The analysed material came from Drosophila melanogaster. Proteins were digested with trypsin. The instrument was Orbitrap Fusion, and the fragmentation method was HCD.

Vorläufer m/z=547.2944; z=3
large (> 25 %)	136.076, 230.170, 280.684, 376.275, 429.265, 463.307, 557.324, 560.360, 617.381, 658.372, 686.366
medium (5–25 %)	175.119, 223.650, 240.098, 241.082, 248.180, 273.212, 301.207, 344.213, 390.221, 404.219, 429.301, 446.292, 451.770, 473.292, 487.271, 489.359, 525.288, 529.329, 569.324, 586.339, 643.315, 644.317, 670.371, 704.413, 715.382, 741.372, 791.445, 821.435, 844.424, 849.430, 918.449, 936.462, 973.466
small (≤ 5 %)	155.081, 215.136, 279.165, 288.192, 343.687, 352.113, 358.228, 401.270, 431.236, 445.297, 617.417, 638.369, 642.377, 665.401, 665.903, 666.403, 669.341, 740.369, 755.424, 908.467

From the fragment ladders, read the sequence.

Precursor at m/z 547.2944 and 3+, hence neutral mass 1638.861 Da.

From the C-terminus, the y series, with water plus one proton (19.018) as its origin:
y1 376.275: +357.257 = K(+229.16)
y2 463.307: +87.032 = S
y3 560.360: +97.053 = P
y4 617.381: +57.021 = G
y5 704.413: +87.032 = S
y6 791.445: +87.032 = S
From the final y ion to the full peptide (MH+): 848.42 = a gap of unknown composition

Reading the b ions from the N-terminus, with a proton (1.007) as the start:
b1 301.207: +300.200 = A with the terminal +229.16
b2 429.265: +128.058 = Q
b3 557.324: +128.059 = Q
b4 686.366: +129.042 = E
b5 849.430: +163.064 = Y
b6 936.462: +87.032 = S

The peptide that matches is [TMT6plex]-AQQEYSSGPSK[TMT6plex], with a calculated mass of 1638.862 Da.

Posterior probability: 99%
Fragment annotation: 686.366 = b4, 463.307 = y2, 136.076 = imm. Y, 560.360 = y3, 230.170 = tag ion, 557.324 = b3, 376.275 = y1, 429.265 = b2, 617.381 = y4, 280.684 = y3 2+, 658.372 = a4, 704.413 = y5, 301.207 = b1, 791.445 = y6, 849.430 = b5, 529.329 = a3, 273.212 = a1, 936.462 = b6, 821.435 = a5, 918.449 = b6-H2O, 401.270 = a2, 669.341 = b4-NH3, 155.081 = internal GP, 445.297 = y2-H2O, 908.467 = a6